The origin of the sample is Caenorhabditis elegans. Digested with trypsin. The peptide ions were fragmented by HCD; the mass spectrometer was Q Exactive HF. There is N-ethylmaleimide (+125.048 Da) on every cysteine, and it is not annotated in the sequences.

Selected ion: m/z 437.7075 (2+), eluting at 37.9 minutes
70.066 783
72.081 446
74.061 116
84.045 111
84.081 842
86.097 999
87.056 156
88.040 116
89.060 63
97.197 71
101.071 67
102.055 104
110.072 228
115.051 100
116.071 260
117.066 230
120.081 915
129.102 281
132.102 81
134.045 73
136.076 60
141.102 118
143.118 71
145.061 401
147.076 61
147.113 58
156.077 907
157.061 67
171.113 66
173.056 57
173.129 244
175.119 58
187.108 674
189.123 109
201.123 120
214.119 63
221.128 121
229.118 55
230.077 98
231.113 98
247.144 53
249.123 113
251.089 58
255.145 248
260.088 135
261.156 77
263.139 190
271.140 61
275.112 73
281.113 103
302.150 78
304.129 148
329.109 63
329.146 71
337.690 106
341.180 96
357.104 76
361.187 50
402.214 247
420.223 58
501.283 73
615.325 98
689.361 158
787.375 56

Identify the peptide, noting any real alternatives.
SGDNVFVH (99%)

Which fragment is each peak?
- 156.077: y1+
- 255.145: y2+
- 402.214: y3+
- 501.283: y4+
- 615.325: y5+
- 787.375: y7+
- 145.061: b2+
- 260.088: b3+
- 357.104: b4-NH3+
- 117.066: a2+
- 329.146: internal-DNV
- 361.187: internal-NVF
- 72.081: imm. V
- 87.056: imm. N
- 88.040: imm. D
- 110.072: imm. H
- 120.081: imm. F

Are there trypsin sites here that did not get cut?
No.